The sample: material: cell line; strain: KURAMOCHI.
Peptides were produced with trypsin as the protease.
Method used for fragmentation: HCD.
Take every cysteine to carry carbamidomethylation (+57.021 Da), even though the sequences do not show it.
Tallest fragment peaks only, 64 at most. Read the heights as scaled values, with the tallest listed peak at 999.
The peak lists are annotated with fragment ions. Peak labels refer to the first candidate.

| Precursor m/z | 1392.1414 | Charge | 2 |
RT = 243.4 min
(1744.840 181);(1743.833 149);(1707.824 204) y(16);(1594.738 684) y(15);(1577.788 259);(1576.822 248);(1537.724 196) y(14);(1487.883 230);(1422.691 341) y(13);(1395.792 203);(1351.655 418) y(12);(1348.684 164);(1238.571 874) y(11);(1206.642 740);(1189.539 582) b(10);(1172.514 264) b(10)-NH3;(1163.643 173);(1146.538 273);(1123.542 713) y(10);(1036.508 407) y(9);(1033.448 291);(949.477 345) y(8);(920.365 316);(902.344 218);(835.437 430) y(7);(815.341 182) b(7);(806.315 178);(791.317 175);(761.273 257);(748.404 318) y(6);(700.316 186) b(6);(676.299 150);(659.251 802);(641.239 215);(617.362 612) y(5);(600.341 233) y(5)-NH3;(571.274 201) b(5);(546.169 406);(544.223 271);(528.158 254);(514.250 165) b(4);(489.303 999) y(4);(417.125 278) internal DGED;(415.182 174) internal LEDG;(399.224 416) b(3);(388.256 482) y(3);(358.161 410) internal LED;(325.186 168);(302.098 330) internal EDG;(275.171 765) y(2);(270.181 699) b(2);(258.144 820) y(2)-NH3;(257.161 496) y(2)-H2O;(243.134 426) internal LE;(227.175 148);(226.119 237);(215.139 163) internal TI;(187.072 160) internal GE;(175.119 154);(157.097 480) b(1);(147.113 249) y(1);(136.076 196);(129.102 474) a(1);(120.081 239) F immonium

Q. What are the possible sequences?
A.
  (+43.01)-LLEDGEDFNLGDALDSSNSMQTIQK (99%)

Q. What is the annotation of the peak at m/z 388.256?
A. Assignment for m/z 388.256: y(3), i.e. the last 3 residues (IQK), charge 1+.

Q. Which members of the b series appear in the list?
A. b1, b2, b3, b4, b5, b6, b7 and b10.

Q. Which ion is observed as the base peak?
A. The signal at m/z 489.303 is annotated y(4): the last 4 residues (TIQK), charge 1+.

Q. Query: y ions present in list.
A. y1, y2, y3, y4, y5, y6, y7, y8, y9, y10, y11, y12, y13, y14, y15 and y16.